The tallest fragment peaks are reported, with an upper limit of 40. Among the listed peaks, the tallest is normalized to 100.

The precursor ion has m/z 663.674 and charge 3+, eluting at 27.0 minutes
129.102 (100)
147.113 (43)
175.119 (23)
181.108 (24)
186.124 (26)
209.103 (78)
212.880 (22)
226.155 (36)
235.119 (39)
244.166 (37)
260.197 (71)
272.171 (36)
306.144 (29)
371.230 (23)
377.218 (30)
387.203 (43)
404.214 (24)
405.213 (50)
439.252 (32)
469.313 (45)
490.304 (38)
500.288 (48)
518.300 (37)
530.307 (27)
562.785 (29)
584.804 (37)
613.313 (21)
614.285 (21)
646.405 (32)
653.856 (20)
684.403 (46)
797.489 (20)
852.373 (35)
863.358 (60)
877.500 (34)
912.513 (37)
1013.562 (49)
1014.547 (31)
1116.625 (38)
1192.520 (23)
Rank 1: GKSESQMDITDINTPKPK, firm, 99%
Chemical formula: C83H141N23O31S
Calculated monoisotopic mass: 1987.9885 Da
Intensity explained: 35%
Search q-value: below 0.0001
Species: Homo sapiens
Measured neutral mass: 1988.000 Da
Order not fixed by the main ion series: G1-K2, S3-D8, N13-T14, P15-K16
What each peak is: 129.102 y1-H2O; 147.113 y1; 186.124 b2; 226.155 y2-H2O; 244.166 y2; 469.313 y4; 684.403 y6; 797.489 y7; 863.358 b8; 912.513 y8; 1013.562 y9; 1192.520 b11

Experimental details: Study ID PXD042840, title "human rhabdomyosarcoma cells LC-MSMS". Sample origin: Homo sapiens. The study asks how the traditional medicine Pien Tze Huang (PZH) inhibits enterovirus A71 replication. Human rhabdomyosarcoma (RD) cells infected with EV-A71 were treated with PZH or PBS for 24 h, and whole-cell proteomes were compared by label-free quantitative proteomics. Conditions of this sample: strain: RD cell line; EV-A71 strain H; material: cells; medium: DMEM with 2% FBS; treatment: EV-A71 infection + vehicle (PBS); dose: MOI 0.01; time: 24 h. Cleaved with trypsin. The measurements used Q Exactive HF as the mass spectrometer and HCD for fragmentation.